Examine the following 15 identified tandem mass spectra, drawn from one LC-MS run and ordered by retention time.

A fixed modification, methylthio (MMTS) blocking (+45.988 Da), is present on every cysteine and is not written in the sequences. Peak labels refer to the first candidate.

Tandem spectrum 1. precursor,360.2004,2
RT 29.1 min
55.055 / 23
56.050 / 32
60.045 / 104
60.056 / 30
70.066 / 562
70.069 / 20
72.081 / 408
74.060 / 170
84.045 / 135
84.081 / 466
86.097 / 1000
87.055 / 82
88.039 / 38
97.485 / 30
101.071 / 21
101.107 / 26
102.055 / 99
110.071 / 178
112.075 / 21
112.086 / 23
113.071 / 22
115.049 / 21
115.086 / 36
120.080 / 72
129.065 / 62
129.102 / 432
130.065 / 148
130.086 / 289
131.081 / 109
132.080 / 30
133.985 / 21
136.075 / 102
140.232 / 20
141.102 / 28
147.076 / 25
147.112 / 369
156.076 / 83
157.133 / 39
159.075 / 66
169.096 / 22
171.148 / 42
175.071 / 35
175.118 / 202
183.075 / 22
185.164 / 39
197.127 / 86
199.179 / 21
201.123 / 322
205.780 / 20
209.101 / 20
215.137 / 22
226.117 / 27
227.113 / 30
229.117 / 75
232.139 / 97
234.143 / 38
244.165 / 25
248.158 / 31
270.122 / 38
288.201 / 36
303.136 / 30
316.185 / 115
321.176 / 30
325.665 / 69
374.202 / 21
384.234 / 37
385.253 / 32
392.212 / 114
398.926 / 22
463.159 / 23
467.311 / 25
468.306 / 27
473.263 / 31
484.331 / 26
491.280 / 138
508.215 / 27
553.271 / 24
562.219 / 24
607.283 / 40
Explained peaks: {"imm. S": 60.05, "imm. V": 72.08, "imm. K-NH3": 84.08, "imm. L/I": 86.10, "a1": 88.04, "imm. K": 101.11, "y1-H2O": 129.10, "y1-NH3": 130.09, "y1": 147.11, "a2": 201.12, "b2": 229.12, "y2": 234.14, "y3": 321.18, "y4-H2O": 374.20, "y4": 392.21, "y5": 491.28}
Peptide: DLVASSK, 0.95
Calculated mass: 718.3861 Da
From protein: tRNA-aminoacylation cofactor ARC1 (ARC1, P46672)

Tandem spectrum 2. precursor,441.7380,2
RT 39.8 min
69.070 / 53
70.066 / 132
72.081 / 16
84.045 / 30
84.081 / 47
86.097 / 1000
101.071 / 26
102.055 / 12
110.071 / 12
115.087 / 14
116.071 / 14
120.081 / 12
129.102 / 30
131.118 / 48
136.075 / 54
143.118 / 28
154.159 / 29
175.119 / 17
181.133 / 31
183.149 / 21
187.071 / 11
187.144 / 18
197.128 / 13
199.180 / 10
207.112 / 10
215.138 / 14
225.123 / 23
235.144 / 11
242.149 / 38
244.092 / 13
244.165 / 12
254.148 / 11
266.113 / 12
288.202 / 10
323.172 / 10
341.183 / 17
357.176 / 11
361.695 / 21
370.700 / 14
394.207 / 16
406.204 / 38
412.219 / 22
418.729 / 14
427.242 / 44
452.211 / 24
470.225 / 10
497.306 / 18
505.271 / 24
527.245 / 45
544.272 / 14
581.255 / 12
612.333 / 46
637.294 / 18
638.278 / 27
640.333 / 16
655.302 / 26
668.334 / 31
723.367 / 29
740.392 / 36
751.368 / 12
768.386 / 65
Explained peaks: {"imm. V": 72.08, "imm. L/I": 86.10, "imm. Y": 136.08, "y1": 175.12, "a2": 187.14, "b2-H2O": 197.13, "b2": 215.14, "y4": 406.20, "y5": 505.27, "y6": 668.33, "y7-H2O": 751.37}
Peptide: LTYVGSSR, 0.95
Calculated mass: 881.4607 Da
From protein: Histone chaperone ASF1 (ASF1, P32447)

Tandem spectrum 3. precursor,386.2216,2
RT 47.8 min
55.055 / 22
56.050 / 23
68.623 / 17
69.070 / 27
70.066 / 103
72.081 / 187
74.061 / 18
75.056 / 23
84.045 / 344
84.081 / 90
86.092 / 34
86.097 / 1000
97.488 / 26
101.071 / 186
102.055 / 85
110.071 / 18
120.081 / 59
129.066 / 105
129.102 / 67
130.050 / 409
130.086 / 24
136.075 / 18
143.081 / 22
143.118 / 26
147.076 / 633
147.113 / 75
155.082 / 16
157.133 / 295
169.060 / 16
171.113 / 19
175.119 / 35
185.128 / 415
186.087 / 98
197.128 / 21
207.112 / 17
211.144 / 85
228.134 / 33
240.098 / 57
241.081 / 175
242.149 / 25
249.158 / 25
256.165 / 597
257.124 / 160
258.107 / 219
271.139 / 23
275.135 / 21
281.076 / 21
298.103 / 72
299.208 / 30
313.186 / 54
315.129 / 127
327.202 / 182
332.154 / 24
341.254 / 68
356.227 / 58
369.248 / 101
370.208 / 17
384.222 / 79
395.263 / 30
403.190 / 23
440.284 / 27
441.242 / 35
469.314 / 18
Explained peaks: {"imm. Q-NH3": 84.05, "imm. L/I": 86.10, "imm. Q": 101.07, "y1-H2O": 129.07, "y1-NH3": 130.05, "internal AA": 143.08, "y1": 147.08, "a2": 157.13, "b2": 185.13, "internal GQ": 186.09, "internal LAG": 242.15, "b3": 256.17, "y2-H2O": 257.12, "y2-NH3": 258.11, "y2": 275.14, "internal ALAG": 313.19, "y3-NH3": 315.13, "internal AALA": 327.20, "y3": 332.15, "a4": 341.25, "b4": 369.25, "internal LAGQ": 370.21, "y4": 403.19, "b5": 440.28}
Peptide: IAALAGQQ, 0.99
Calculated mass: 770.4287 Da
From protein: Large ribosomal subunit protein uL18 (RPL5, P26321)

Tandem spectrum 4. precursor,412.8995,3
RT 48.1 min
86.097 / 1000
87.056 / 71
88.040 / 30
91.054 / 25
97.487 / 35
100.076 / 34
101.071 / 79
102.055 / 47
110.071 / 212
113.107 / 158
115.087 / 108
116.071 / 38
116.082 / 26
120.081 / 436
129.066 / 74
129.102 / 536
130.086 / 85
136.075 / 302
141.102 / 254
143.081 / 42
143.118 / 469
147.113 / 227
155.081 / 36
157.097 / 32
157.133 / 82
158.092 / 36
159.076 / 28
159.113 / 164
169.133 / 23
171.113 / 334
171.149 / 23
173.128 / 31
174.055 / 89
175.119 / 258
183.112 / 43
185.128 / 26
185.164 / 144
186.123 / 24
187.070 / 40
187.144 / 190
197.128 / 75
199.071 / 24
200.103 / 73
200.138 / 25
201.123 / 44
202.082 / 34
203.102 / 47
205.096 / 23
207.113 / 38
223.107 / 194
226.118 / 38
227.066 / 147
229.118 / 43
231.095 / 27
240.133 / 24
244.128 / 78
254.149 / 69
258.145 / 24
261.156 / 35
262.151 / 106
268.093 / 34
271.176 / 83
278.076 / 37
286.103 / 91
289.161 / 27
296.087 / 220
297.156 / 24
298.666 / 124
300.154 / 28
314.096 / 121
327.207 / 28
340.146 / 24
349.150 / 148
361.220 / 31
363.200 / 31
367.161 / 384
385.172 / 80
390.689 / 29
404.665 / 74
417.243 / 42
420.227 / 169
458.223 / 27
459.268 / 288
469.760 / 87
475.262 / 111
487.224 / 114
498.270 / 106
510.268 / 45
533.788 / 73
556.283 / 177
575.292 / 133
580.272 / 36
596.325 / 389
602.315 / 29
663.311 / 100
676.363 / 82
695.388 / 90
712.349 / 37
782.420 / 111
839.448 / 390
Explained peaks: {"imm. L/I": 86.10, "imm. N": 87.06, "imm. H": 110.07, "a2": 143.12, "y1-NH3": 158.09, "b2": 171.11, "y1": 175.12, "internal AAG": 200.10, "internal VGS-H2O": 226.12, "internal VGS": 244.13, "y2": 289.16, "y5^2": 298.67, "y8^2": 420.23, "y4": 459.27, "y9^2": 469.76, "y10^2": 498.27, "y11^2": 533.79, "y5": 596.33, "y6": 695.39, "y7": 782.42, "y8": 839.45}
Peptide: VAAGVGSVHGINR, 0.99
Calculated mass: 1235.6735 Da
From protein: Protein CASP (COY1, P34237)

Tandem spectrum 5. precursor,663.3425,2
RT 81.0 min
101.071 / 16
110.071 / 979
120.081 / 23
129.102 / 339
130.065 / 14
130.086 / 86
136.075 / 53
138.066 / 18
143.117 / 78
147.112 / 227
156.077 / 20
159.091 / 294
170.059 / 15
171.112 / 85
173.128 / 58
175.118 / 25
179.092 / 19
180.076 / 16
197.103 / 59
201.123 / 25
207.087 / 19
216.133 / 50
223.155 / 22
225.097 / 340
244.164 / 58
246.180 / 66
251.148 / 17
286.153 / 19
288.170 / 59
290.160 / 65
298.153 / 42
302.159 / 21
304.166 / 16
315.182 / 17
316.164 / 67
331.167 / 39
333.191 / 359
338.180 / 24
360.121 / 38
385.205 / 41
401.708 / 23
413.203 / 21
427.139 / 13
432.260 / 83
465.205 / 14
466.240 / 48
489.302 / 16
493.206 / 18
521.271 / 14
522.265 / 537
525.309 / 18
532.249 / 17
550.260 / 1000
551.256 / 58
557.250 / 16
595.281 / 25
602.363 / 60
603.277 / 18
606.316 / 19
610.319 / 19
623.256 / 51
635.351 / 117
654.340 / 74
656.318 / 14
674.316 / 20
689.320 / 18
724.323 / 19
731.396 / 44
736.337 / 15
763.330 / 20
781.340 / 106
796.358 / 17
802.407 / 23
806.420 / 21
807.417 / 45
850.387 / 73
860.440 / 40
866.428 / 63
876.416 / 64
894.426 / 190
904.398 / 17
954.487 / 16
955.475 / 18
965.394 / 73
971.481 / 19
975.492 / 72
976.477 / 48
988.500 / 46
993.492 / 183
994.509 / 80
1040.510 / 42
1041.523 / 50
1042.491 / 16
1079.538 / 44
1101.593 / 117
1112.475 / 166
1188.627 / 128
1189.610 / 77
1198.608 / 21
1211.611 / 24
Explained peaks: {"imm. Q": 101.07, "imm. H": 110.07, "y1-H2O": 129.10, "y1-NH3": 130.09, "internal GL-CO": 143.12, "y1": 147.11, "imm. W": 159.09, "internal GL": 171.11, "internal SI-CO": 173.13, "a2": 197.10, "internal SI": 201.12, "b2-H2O": 207.09, "b2": 225.10, "internal VW": 286.15, "y2-H2O": 315.18, "y2-NH3": 316.16, "y2": 333.19, "b3": 338.18, "y3": 432.26, "b4": 466.24, "b5": 595.28, "y5": 602.36, "p-H2O^2": 654.34, "b6": 724.32, "y6": 731.40, "b7-H2O": 763.33, "b7": 781.34, "y7": 860.44, "a8": 866.43, "b8-H2O": 876.42, "b8": 894.43, "y8-NH3": 971.48, "b9-H2O": 975.49, "b9-NH3": 976.48, "y8": 988.50, "b9": 993.49, "y9": 1101.59, "y10": 1188.63}
Peptide: HSIQEEGLVWK, 0.90
Calculated mass: 1324.6776 Da
From protein: Oligopeptide transporter 1 (OPT1, P40897)

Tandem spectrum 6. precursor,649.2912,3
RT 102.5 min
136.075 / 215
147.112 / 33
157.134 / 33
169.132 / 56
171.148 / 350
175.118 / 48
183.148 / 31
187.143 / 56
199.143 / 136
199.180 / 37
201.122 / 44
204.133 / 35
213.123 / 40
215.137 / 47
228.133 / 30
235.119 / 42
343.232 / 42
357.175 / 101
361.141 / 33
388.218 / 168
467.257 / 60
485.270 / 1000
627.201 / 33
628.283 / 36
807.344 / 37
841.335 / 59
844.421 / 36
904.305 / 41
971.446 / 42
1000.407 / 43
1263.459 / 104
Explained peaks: {"imm. Y": 136.08, "y1": 147.11, "a2": 171.15, "b2": 199.14, "y2": 204.13, "internal NI": 228.13, "internal PH": 235.12, "y4": 388.22, "y5-H2O": 467.26, "y5": 485.27, "y8": 844.42}
Peptide: VVCNPHEYNIMDPPSGK, 0.90
Calculated mass: 1944.8532 Da
From protein: ATP-dependent permease PDR12 (PDR12, Q02785)

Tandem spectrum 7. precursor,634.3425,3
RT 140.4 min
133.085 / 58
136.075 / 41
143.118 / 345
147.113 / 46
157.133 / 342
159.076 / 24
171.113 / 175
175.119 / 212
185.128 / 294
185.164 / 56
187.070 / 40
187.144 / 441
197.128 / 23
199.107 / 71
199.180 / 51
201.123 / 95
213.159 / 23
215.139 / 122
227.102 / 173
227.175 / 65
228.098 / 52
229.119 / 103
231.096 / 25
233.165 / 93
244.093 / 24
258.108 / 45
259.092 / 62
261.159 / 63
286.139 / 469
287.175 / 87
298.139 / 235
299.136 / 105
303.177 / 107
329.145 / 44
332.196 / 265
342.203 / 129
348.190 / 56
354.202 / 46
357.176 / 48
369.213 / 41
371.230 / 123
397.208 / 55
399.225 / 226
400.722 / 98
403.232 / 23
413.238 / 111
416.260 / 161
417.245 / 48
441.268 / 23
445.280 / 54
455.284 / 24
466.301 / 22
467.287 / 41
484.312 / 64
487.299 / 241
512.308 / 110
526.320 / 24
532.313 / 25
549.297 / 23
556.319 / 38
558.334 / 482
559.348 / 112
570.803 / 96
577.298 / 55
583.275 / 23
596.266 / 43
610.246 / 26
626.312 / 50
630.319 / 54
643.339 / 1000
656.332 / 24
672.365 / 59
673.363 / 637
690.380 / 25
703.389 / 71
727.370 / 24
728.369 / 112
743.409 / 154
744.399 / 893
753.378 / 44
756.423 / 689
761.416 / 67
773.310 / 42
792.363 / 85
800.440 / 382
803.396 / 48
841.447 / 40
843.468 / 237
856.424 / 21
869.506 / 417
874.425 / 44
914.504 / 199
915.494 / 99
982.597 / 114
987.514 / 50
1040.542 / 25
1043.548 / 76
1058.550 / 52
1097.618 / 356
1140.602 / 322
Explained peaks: {"a2": 157.13, "y1": 175.12, "b2": 185.13, "internal ADA": 258.11, "internal VAD": 286.14, "internal APE": 298.14, "y2": 303.18, "internal ADAA": 329.15, "b3": 332.20, "internal FLS": 348.19, "internal AVAD": 357.18, "internal PEAV": 397.21, "y3": 416.26, "b4": 445.28, "y4": 487.30, "b5": 532.31, "y5": 558.33, "y11^2": 570.80, "internal PEAVAD": 583.28, "y6-NH3": 656.33, "b7-H2O": 672.37, "y6": 673.36, "b7": 690.38, "y7-NH3": 727.37, "b8-H2O": 743.41, "y7": 744.40, "b8": 761.42, "y8": 843.47, "y9": 914.50, "y18^2": 915.49, "b10": 987.51, "b11-H2O": 1040.54, "y10": 1043.55, "b11": 1058.55, "y11": 1140.60}
Peptide: AIFLSGTAPEAVADAALQR, 0.99
Calculated mass: 1900.0054 Da

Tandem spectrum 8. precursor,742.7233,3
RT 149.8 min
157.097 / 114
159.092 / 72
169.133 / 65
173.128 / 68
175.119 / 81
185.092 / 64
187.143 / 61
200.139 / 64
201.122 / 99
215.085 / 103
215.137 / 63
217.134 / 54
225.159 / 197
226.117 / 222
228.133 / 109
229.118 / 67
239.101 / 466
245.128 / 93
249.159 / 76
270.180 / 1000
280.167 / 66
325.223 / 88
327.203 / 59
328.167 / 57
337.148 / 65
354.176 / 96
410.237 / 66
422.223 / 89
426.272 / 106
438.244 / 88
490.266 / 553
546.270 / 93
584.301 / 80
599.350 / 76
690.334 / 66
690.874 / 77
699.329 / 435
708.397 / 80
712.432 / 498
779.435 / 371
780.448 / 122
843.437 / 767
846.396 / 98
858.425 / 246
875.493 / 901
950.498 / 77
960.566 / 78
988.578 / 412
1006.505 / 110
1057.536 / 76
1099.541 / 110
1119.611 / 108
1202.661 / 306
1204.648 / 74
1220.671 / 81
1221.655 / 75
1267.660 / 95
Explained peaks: {"internal PQQ": 354.18, "y7^2": 422.22, "y4-CH4SO": 426.27, "y4": 490.27, "b5": 599.35, "b6": 712.43, "y7-CH4SO": 779.44, "y7": 843.44, "b7": 875.49, "b8": 988.58, "y8": 1006.51, "b9": 1119.61, "b10-H2O": 1202.66, "b10": 1220.67}
Peptide: RIDTLLYLMTYPQQPM[Oxidation]VK, 0.90
Calculated mass: 2225.1588 Da
From protein: DNA-directed RNA polymerase III subunit RPC2 (RET1, P22276)

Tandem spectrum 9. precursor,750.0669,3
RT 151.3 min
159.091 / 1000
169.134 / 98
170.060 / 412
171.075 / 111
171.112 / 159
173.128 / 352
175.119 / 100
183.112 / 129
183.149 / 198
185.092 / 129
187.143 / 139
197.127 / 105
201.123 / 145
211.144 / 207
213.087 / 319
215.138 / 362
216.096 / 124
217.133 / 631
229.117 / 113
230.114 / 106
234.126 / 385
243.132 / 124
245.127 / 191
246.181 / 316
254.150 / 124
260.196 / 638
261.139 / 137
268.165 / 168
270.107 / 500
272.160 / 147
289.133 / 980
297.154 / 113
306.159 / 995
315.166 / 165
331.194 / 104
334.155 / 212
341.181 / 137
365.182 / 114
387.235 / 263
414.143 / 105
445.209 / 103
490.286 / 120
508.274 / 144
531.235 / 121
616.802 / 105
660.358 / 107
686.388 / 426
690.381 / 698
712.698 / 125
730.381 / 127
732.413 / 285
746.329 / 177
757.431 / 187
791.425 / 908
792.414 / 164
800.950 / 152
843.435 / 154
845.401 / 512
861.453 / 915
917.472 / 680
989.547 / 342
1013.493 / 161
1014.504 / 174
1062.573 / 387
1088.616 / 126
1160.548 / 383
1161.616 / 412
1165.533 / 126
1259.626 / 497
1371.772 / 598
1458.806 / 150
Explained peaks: {"b2": 171.11, "y2": 260.20, "b3": 268.17, "internal PKD": 341.18, "y4": 490.29, "y6": 732.41, "internal PKDEEF": 746.33, "y7-H2O": 843.44, "y7": 861.45, "y15^2": 917.47, "y8": 989.55, "b9": 1013.49, "b9 13C": 1014.50, "y9": 1088.62, "b10": 1160.55, "b11": 1259.63}
Peptide: LGPFPKDEEFVKEIETELK, 0.90
Calculated mass: 2247.1675 Da
From protein: SAGA complex/transcription factor TFIID complex subunit TAF5 (TAF5, P38129)

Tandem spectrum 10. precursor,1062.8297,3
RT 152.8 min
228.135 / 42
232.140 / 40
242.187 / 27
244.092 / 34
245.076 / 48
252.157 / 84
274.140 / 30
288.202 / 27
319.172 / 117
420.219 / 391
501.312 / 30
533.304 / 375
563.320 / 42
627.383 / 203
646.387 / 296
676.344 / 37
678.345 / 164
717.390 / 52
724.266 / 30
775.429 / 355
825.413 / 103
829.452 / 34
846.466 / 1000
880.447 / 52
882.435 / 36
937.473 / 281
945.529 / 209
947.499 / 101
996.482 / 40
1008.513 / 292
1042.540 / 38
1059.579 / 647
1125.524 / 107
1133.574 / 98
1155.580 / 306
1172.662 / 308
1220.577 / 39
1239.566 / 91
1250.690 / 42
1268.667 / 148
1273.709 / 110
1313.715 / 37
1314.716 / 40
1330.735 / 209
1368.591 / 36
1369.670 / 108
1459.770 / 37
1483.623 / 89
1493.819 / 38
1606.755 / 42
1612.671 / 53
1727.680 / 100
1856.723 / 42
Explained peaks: {"internal LN": 228.14, "y2": 232.14, "b2": 242.19, "internal NE": 244.09, "internal ED": 245.08, "y3": 319.17, "y4": 420.22, "y5": 533.30, "b5": 563.32, "y6": 646.39, "b6": 678.35, "y7": 775.43, "b7": 825.41, "y8": 846.47, "b8": 882.44, "y9": 945.53, "b9": 996.48, "y10-NH3": 1042.54, "y10": 1059.58, "b10": 1125.52, "y11": 1172.66, "b11": 1239.57, "y12": 1273.71, "y13-NH3": 1313.72, "y13-NH3 13C": 1314.72, "y13": 1330.74, "b12": 1368.59, "y14": 1459.77, "b13": 1483.62, "b14": 1612.67, "b15": 1727.68, "b16": 1856.72}
Peptide: KLSSFDFGNENEDEDEGTLNVAEIITSGR, 0.99
Calculated mass: 3185.4637 Da
From protein: Actin-like protein ARP9 (ARP9, Q05123)

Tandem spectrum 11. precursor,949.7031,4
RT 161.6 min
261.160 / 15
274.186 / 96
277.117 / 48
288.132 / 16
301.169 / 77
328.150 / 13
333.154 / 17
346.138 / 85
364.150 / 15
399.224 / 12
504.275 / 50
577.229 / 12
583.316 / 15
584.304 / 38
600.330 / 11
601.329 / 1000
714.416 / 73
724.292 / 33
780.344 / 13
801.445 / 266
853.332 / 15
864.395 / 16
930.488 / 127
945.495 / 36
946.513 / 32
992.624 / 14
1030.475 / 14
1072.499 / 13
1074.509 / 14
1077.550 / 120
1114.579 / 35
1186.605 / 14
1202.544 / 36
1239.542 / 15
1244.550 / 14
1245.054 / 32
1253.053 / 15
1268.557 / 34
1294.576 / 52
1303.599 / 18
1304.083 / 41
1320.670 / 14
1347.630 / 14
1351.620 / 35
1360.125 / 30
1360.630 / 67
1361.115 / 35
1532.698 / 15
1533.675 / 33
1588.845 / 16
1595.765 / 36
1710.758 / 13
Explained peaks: {"internal LF": 261.16, "y2": 274.19, "internal EF": 277.12, "y5^2": 301.17, "internal PTE": 328.15, "b3": 333.15, "internal FES-H2O": 346.14, "internal FES": 364.15, "internal PSIT": 399.22, "y4": 504.28, "b5": 577.23, "y5-H2O": 583.32, "y5-NH3": 584.30, "y5": 601.33, "y6": 714.42, "b6": 724.29, "y7": 801.45, "b7": 853.33, "y8": 930.49, "y9": 1077.55, "b22-NH3^2": 1244.55, "b22-NH3^2 13C": 1245.05, "b22^2": 1253.05, "b23-H2O^2": 1294.58, "b24-NH3^2": 1351.62, "b24^2": 1360.13, "b24^2 13C": 1360.63, "b27-H2O^2": 1532.70, "y14": 1588.85}
Peptide: ANFDEFESALNNKNDLVHCPSITLFESIPTEVR, 0.90
Calculated mass: 3794.7920 Da

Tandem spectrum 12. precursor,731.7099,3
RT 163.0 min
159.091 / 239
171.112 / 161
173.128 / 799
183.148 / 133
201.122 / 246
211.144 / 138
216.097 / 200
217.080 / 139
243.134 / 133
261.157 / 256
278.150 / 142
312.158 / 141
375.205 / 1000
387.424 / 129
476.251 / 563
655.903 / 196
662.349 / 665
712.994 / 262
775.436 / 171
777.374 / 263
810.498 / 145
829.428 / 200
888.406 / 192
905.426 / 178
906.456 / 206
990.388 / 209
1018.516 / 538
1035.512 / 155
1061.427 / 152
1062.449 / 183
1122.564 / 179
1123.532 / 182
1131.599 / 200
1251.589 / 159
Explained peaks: {"a2": 173.13, "b2": 201.12, "internal TD": 217.08, "internal IE": 243.13, "y2": 278.15, "y3": 375.21, "y4": 476.25, "y6": 662.35, "y7": 775.44, "b8": 829.43, "y9": 1035.51, "y10": 1122.56, "y11": 1251.59}
Peptide: TVLTDAEVIESEMISVTPMK, 0.90
Calculated mass: 2192.0956 Da
From protein: Probable tubulin--tyrosine ligase PBY1 (PBY1, P38254)

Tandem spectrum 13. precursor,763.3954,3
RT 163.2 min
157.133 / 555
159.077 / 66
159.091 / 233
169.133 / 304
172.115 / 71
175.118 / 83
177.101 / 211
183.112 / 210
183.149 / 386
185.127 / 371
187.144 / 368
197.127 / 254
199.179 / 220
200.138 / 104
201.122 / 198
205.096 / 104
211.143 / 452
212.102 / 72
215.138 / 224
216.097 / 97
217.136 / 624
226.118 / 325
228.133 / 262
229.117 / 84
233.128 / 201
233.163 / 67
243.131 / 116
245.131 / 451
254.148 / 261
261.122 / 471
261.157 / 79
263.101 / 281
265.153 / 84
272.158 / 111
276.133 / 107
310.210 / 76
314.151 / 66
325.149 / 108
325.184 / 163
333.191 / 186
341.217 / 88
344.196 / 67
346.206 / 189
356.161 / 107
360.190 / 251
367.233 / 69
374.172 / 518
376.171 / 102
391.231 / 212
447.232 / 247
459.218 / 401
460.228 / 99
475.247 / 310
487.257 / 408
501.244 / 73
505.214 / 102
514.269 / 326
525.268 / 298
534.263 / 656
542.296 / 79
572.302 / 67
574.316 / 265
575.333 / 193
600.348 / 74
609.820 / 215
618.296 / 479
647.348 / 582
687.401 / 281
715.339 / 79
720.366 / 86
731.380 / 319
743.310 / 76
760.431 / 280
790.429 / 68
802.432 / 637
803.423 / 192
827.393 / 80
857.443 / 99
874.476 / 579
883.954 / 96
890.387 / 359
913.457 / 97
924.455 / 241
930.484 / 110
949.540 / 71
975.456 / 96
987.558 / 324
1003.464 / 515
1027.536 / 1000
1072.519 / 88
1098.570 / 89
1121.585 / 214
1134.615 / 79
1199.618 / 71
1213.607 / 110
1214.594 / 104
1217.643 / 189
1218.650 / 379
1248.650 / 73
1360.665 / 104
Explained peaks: {"a2": 157.13, "imm. W": 159.09, "b2": 185.13, "internal ASG": 216.10, "b3-H2O": 254.15, "b3": 272.16, "b4-H2O": 325.18, "y2": 333.19, "internal LNL": 341.22, "y3": 447.23, "internal ISNW": 501.24, "y4": 534.26, "y5": 647.35, "y6": 760.43, "y7-NH3": 857.44, "y7": 874.48, "y8": 987.56, "y9": 1134.62}
Peptide: ALSASGYTSTTNFLNLISNWK, 0.90
Calculated mass: 2287.1485 Da
From protein: Alanine/arginine aminopeptidase (AAP1, P37898)

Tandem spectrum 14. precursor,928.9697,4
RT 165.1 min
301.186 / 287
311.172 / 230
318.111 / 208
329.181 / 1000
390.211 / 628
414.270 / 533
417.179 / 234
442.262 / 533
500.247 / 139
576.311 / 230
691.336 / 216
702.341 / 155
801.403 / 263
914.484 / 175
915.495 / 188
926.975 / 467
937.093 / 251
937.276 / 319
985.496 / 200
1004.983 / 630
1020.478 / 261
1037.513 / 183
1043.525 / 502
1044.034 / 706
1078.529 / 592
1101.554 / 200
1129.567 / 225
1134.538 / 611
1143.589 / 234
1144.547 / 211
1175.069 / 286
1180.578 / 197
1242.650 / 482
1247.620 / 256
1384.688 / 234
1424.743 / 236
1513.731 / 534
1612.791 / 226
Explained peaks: {"a4": 301.19, "b4-H2O": 311.17, "b4": 329.18, "y3": 390.21, "a5": 414.27, "b5": 442.26, "y5": 576.31, "y6": 691.34, "b19-H2O^2": 985.50, "y19^2": 1078.53, "y10": 1134.54, "b11": 1143.59, "b12": 1242.65, "y11": 1247.62, "y12": 1384.69, "y13": 1513.73, "y14": 1612.79}
Peptide: ISAGIITDDKEVLAMTTNNLVEHLNSEIDSVGWK, 0.90
Calculated mass: 3711.8666 Da
From protein: Ceramide-binding protein SVF1 (SVF1, Q05515)

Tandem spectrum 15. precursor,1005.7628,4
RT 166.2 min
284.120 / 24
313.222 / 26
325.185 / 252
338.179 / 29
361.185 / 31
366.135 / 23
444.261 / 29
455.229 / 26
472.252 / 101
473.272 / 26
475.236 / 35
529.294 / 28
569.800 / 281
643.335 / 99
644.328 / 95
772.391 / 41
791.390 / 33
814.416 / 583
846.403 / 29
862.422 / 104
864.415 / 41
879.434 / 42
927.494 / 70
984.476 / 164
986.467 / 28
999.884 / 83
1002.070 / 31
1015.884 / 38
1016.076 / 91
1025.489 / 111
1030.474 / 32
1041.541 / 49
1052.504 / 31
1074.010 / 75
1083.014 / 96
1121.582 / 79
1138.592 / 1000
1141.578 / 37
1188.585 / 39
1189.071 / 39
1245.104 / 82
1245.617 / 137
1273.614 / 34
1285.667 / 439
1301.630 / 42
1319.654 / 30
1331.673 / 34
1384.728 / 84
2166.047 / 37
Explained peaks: {"b3": 313.22, "internal PIN": 325.19, "y2": 338.18, "internal NFV": 361.19, "internal PINF": 472.25, "y3": 475.24, "b5": 529.29, "b10^2": 569.80, "y10^2": 643.34, "b6": 644.33, "b7": 791.39, "y6": 814.42, "b8": 862.42, "b23^3": 879.43, "y7": 927.49, "b9": 1025.49, "y8": 1041.54, "b19-H2O^2": 1074.01, "b19^2": 1083.01, "y9-NH3": 1121.58, "b10": 1138.59, "b22^2": 1245.10, "y10": 1285.67, "b11": 1301.63, "y11": 1384.73}
Peptide: AKLDTDFAYLYSDLDKGFTPINFVFPNLPLEHYR, 0.99
Calculated mass: 4019.0145 Da
From protein: Lanosterol 14-alpha demethylase CYP51 (ERG11, P10614)

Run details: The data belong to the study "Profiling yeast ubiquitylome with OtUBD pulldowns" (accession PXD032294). The origin of the sample is Saccharomyces cerevisiae. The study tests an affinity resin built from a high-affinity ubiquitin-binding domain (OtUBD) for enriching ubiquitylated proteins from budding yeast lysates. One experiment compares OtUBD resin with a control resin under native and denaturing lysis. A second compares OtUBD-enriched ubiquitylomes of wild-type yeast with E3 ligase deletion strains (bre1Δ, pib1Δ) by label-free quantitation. Sample details: material: whole cell lysate, affinity pulldown eluate; medium: YPD; time: mid-exponential phase. Proteolysis was carried out with trypsin. The mass spectrometer used for acquisition was Q Exactive.